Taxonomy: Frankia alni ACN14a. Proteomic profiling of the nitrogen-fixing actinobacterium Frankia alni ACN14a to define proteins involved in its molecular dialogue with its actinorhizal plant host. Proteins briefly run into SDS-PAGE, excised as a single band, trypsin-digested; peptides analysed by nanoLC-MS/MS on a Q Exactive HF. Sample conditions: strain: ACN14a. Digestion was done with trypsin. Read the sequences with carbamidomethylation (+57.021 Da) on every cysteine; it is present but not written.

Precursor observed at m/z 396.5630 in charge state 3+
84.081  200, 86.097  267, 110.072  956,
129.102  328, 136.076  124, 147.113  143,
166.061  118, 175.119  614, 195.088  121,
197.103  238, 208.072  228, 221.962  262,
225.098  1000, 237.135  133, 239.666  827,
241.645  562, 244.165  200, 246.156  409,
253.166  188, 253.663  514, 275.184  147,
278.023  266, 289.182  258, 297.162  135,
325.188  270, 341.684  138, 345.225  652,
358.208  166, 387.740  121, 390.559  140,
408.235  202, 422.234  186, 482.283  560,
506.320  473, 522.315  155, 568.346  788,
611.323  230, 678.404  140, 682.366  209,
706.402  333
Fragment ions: y1 at 175.119, y2 at 246.156, y3 at 345.225, y4 at 482.283, y4^2 at 241.645, y5 at 611.323, y6 at 682.366, y6^2 at 341.684, b4 at 506.320, b4^2 at 253.663, b5^2 at 289.182, b6 at 706.402, b7^2 at 422.234, y5-18^2 at 297.162, b2-17 at 253.166, a6 at 678.404, p-18^3 at 390.559, internal VH at 237.135, imm(L/I) at 86.097, imm(H) at 110.072
Likeliest peptide: LRVHAEHVAR - 99%
Modifications: none | Elemental formula: C51H86N20O13 | Bonds covered: 6 of 9 | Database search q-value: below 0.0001 | Source protein: Uncharacterized protein (FRAAL1240, Q0RRB9) | Location: 67-76 | Organism: Frankia alni | Observed mass: 1186.667 Da